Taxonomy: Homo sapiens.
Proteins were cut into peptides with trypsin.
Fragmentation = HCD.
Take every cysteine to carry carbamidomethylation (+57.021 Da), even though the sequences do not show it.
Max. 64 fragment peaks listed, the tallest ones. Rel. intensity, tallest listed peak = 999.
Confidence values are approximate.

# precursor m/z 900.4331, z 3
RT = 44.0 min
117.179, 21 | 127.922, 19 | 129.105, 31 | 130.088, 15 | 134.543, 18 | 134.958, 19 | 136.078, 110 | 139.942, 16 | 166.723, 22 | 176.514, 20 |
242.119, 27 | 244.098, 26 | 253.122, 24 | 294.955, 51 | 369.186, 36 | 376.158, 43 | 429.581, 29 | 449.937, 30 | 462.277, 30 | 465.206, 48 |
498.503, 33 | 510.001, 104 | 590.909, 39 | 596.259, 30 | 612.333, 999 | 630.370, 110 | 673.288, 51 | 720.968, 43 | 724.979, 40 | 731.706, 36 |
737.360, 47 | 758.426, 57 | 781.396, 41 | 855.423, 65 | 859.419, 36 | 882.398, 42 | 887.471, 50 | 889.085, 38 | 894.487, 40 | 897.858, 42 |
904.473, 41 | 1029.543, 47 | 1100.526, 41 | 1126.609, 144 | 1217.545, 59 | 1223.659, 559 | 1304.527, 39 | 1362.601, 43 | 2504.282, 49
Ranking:
- QM(+15.99)HVSSVDYGNELPPAAEQPTSIGR (confidence 60%)
Neutral mass: 2698.277 Da
Peak assignments: y6 630.370, y7 758.426, y8 887.471, y10 1029.543, y11 1126.609, y12 1223.659, y12^2 612.333, b8-H2O 882.398, b12-H2O^2 673.288, internal-NE 244.098, internal-SVDY 465.206, imm Y 136.078